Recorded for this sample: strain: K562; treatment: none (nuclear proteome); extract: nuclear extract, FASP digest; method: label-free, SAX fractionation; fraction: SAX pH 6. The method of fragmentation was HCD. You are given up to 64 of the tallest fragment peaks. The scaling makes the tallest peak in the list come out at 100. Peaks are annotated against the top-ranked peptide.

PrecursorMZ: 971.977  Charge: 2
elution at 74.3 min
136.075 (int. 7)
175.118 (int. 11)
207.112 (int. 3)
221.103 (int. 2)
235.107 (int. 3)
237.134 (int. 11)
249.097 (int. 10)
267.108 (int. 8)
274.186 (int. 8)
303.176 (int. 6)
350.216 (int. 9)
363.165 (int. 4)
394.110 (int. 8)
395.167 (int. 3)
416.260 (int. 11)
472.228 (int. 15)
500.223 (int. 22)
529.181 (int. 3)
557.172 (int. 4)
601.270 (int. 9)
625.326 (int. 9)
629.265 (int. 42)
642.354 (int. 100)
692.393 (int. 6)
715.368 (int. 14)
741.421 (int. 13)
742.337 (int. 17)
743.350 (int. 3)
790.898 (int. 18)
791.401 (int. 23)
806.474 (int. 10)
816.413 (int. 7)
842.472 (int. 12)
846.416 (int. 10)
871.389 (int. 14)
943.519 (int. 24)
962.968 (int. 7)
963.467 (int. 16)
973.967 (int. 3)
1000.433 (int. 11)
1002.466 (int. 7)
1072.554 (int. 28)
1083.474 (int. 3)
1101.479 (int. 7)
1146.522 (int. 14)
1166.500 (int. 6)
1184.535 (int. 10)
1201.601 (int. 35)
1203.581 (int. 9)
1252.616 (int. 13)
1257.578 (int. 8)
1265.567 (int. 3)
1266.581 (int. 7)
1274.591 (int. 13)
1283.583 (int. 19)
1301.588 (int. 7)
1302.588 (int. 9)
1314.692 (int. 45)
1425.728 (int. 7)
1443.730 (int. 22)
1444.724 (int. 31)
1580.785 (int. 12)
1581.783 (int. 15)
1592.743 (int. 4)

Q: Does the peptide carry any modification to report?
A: The answer is no.

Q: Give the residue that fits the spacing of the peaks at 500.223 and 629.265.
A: The gap is 129.042, which matches glutamate (E), residue mass 129.043.

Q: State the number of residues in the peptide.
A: It has 16 residues.

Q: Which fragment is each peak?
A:
ion	m/z
y5	642.354
y11	1314.692
b5	629.265
y10	1201.601
y12 M+1	1444.724
y9	1072.554
y8	943.519
y13 2+ M+1	791.401
b4	500.223
y12	1443.730
b11-H2O	1283.583
y13 2+	790.898
precursor-NH3 2+	963.467
a4	472.228
y13 M+1	1581.783
b7	871.389
y6	741.421
y7	842.472
y13	1580.785
y1	175.118
b8	1000.433
y3	416.260
y14-NH3 2+	846.416
HE-H2O internal	249.097
y5-NH3	625.326
b11 M+1	1302.588
a5	601.270
HE internal	267.108
precursor-H2O 2+	962.968
b11	1301.588
b9	1101.479
immonium Y	136.075
y12-H2O	1425.728
y2	303.176
b3	363.165
a2	207.112
b2	235.107
QHE internal	395.167
b9-H2O	1083.474

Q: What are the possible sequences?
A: AYQHELEETTVPEIQR
Reliability: firm
Next best: none

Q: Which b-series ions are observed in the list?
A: b2, b3, b4, b5, b7, b8, b9 and b11.

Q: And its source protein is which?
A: Pre-mRNA-splicing factor ATP-dependent RNA helicase DHX16 (DHX16, O60231), residues 742 to 757.